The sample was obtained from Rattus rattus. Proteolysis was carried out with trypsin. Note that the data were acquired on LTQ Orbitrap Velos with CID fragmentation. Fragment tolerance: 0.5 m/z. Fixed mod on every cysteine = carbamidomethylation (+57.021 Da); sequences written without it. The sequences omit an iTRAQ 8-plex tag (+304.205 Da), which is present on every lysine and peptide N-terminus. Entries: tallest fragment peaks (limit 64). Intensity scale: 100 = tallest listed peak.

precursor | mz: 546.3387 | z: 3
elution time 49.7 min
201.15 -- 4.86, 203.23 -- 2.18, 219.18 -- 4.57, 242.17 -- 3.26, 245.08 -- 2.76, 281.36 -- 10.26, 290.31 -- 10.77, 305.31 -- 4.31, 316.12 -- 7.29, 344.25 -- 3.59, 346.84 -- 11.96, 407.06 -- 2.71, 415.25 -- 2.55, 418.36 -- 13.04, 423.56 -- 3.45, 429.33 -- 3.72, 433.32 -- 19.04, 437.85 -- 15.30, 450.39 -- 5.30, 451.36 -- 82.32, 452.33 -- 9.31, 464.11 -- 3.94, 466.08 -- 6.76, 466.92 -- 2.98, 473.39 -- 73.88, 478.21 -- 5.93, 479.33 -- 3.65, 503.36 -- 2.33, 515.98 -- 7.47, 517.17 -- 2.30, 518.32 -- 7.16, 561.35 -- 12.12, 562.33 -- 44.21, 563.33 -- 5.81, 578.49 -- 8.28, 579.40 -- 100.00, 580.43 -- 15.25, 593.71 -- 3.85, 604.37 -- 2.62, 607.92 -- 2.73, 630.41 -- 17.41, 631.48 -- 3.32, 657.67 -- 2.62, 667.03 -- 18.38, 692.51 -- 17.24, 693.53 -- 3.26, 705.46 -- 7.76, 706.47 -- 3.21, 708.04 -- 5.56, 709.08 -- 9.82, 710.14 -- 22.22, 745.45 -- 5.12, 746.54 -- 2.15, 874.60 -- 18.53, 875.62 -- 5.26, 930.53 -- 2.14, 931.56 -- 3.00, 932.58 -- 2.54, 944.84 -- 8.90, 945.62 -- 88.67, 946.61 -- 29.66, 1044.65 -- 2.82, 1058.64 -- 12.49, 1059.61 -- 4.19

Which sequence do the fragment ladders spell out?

Precursor m/z = 546.3387, charge = 3+, neutral mass = 1635.994 Da.

y series, read from the C-terminus, beginning at water plus a proton (19.018):
y1 451.36: +432.34 = K(+304.21)
y2 579.40: +128.04 = Q
y3 692.51: +113.11 = L/I
What is left from the last y ion to MH+: 944.49 = an unassigned stretch

b ladder, starting at 1.007 for a proton, read from the N-terminus:
b1 418.36: +417.35 = L/I with the terminal +304.21
b3 630.41: +212.05 = perhaps D + P, or L/I + V (order unknown)
b4 745.45: +115.04 = D
b5 874.60: +129.15 = E
b6 945.62: +71.02 = A
b7 1058.64: +113.02 = L/I
What remains between the final b ion and the whole peptide (MH+, less water)? 560.35 = perhaps K(+304.21) + Q (order unknown)

That gives L[gap 212.05]DEALQK; these steps do not settle the rest. Each L may be isoleucine.

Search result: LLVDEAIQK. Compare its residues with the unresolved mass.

The gap of 212.05 is LV, calculated 212.152.
Its calculated mass is 1636.002 Da, and the precursor gives 1635.994.

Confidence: 99%
Matched peaks:
290.31 y_2++
346.84 y_3++
418.36 b_1
433.32 y_1-H2O
437.85 b_5++ or y_5-H2O++
451.36 y_1
452.33 y_1 iso1
473.39 b_6++
503.36 a_2
561.35 y_2-H2O
562.33 y_2-NH3
563.33 y_2-NH3 iso1
579.40 y_2
580.43 y_2 iso1
630.41 b_3
631.48 b_3 iso1
692.51 y_3
693.53 y_3 iso1
745.45 b_4
874.60 b_5
875.62 b_5 iso1
945.62 b_6
946.61 b_6 iso1
1058.64 b_7
1059.61 b_7 iso1